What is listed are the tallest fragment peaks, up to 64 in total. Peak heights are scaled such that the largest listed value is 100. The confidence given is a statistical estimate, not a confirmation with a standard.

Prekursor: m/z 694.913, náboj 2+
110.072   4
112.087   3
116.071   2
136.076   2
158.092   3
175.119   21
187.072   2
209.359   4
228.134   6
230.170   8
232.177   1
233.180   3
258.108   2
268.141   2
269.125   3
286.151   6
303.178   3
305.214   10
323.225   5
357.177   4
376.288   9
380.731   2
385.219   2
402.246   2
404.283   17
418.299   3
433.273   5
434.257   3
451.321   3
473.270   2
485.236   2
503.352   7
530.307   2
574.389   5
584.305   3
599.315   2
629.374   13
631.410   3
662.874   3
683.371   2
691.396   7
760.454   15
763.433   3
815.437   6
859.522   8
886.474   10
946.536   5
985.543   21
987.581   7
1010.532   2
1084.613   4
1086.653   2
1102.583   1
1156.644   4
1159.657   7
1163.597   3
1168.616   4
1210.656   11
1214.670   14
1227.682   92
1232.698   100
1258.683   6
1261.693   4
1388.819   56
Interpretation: [+304.2071]-VVAGEVQVQR (prob. 0.99)
Chemical formula: C54[13C]7H106N16[15N]2O18
Calculated monoisotopic mass: 1387.8108 Da
Backbone bonds with an ion: 9 of 9
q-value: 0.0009
Protein's organism: Homo sapiens
Measured neutral mass: 1387.811 Da
Labelled peaks:
mz,ion
175.119,y1
303.178,y2
402.246,y3
530.307,y4
629.374,y5
815.437,y7
886.474,y8
985.543,y9
404.283,b1
503.352,b2
574.389,b3
631.410,b4
760.454,b5
859.522,b6
987.581,b7
1086.653,b8
158.092,y1-NH3
286.151,y2-NH3
385.219,y3-NH3
376.288,a1
1388.819,precursor
228.134,internal VAG
258.108,internal AGE
357.177,internal EVQ
112.087,imm R-NH3
305.214,whole tag

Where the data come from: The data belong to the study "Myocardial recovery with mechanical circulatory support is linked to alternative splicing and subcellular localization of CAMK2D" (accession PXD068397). Biological source: Homo sapiens. Heart tissue reduced/alkylated (TCEP, chloroacetamide), SP3 Lys-C/trypsin digestion, TiO2 then Fe-NTA phosphopeptide enrichment, TMTpro labelling, high-pH reversed-phase fractionation into 12 fractions, nanoLC C18 on Q Exactive HF-X, DDA top15 HCD. Digestion of the proteins employed trypsin. Acquisition was done on Q Exactive HF-X. Charge deconvolution was applied to those fragments whose charge was readable.